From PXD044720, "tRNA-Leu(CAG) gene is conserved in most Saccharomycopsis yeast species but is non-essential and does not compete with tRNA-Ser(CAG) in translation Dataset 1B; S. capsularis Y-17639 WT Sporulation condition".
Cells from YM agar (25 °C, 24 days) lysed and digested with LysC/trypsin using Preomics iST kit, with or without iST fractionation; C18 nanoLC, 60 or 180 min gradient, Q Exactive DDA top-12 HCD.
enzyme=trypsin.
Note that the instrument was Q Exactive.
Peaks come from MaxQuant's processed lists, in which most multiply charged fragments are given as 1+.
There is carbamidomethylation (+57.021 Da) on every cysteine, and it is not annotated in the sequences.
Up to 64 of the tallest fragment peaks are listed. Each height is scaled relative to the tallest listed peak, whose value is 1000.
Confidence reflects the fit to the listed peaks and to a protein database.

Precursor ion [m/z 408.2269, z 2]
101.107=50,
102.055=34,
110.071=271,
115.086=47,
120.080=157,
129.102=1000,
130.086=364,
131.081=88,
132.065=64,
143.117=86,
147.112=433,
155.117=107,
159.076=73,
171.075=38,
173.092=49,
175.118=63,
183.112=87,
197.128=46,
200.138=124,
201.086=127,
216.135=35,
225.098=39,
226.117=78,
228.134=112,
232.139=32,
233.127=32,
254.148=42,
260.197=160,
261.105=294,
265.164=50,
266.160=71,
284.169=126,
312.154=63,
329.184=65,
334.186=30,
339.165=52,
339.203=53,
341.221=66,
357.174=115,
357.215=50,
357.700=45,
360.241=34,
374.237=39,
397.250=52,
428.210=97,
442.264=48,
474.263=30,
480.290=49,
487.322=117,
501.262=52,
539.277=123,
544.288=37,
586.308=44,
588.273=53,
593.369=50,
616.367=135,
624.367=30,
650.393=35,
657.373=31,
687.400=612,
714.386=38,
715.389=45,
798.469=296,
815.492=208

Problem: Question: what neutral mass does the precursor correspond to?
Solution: 814.439 Da, which is the difference m/z − 1.00728 multiplied by 2.

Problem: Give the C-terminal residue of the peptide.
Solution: Lysine, symbol K.

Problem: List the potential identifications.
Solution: TGIM(ox)IHK
Assignment confidence: 0.99

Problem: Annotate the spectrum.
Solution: 101.11 = imm(K), 110.07 = imm(H), 129.10 = y1-H2O, 130.09 = y1-NH3, 131.08 = a2, 147.11 = y1, 159.08 = b2, 254.15 = b3-H2O, 266.16 = y2-H2O, 284.17 = y2, 329.18 = y5^2+, 357.70 = y6^2+, 397.25 = y3, 480.29 = y4-CH4SO, 544.29 = y4, 593.37 = y5-CH4SO, 650.39 = y6-CH4SO, 657.37 = y5, 714.39 = y6

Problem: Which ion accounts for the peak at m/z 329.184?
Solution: Peak at m/z 329.184, assigned y5^2+: the last 5 residues (IMIHK), charge 2+.

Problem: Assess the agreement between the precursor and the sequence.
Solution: Theoretical m/z = 408.2258, thus error = +2.6 ppm.

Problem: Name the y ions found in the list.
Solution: y1, y2, y3, y4, y5 and y6.

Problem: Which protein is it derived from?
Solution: Phosphoribosylglycinamide formyltransferase (DASC09_032400, A0AAV5QNL9, Saccharomycopsis crataegensis), residues 183 to 189.